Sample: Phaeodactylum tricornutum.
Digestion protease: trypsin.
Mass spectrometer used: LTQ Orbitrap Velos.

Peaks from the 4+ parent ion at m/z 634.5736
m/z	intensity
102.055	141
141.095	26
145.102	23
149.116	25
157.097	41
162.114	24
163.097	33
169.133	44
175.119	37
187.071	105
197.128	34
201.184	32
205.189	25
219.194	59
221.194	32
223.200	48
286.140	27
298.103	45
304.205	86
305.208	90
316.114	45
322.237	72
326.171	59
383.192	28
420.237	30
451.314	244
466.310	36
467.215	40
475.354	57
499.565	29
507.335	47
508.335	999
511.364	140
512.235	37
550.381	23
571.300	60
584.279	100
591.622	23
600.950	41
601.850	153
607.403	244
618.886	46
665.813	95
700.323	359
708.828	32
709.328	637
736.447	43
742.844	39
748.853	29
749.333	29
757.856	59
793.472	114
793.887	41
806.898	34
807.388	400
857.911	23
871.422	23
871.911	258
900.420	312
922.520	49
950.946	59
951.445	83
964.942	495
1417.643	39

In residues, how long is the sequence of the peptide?
The peptide is 17 residues long.

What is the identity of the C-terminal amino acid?
Lysine, i.e. K.

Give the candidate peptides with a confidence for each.
[iTRAQ8plex]-DAFREEDYSPVEGEVGK[iTRAQ8plex]
Estimated probability: 99%

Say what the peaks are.
102.055 is immonium E, 157.097 is int(VG), 169.133 is int(PV-CO), 187.071 is int(EG), 197.128 is int(PV), 286.140 is int(VEG), 298.103 is int(EGE-H2O), 304.205 is y_3^2+, 316.114 is int(EGE), 326.171 is int(PVE), 383.192 is int(PVEG), 420.237 is b_1, 451.314 is y_1, 508.335 is y_2, 512.235 is int(PVEGE), 584.279 is b_7^2+, 607.403 is y_3, 665.813 is b_8^2+, 700.323 is b_9-H2O^2+, 709.328 is b_9^2+, 736.447 is y_4, 748.853 is b_10-H2O^2+, 749.333 is b_10-NH3^2+, 757.856 is b_10^2+, 793.472 is y_5, 806.898 is y_12^2+, 807.388 is b_11^2+, 871.422 is y_13^2+, 871.911 is b_12^2+, 900.420 is b_13^2+, 922.520 is y_6, 964.942 is b_14^2+, 1417.643 is b_9